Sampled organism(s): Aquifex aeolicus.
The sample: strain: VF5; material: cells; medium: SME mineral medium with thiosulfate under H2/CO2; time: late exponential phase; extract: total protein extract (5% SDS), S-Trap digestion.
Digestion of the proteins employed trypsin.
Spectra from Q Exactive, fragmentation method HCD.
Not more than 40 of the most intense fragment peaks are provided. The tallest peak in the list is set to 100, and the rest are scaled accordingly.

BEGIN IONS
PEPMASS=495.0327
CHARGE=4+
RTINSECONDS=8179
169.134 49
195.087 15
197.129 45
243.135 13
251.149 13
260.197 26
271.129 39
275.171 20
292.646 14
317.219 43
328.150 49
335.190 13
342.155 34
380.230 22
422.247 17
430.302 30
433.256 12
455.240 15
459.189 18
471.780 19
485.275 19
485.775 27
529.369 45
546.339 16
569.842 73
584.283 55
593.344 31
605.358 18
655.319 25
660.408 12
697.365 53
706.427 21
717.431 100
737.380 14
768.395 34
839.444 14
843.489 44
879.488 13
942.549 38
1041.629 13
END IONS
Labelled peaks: int. PV-CO (169.134), int. GH (195.087), int. PV (197.129), int. IE (243.135), int. HI (251.149), y2 (260.197), b5++ (292.646), b3 (342.155), y9+++ (380.230), y6++ (422.247), int. PVVH (433.256), b4 (455.240), y7++ (471.780), int. PVVHI (546.339), y9++ (569.842), b5 (584.283), y4 (593.344), y10++ (605.358), b6 (697.365), y5 (706.427), b7 (768.395), b8 (839.444), y6 (843.489), y7 (942.549), y8 (1041.629)
Potential peptides: {"FGHIELAAPVVHIWFLK": "confident"}
Formula: C99H145N23O20
Monoisotopic mass: 1976.1036 Da
Matched intensity: 60%
Protein match: DNA-directed RNA polymerase subunit beta' (rpoC, O67763)
Protein's organism: Aquifex aeolicus
Neutral mass: 1976.102 Da
Residues whose order the peaks leave open: F1-H3, W14-F15, L16-K17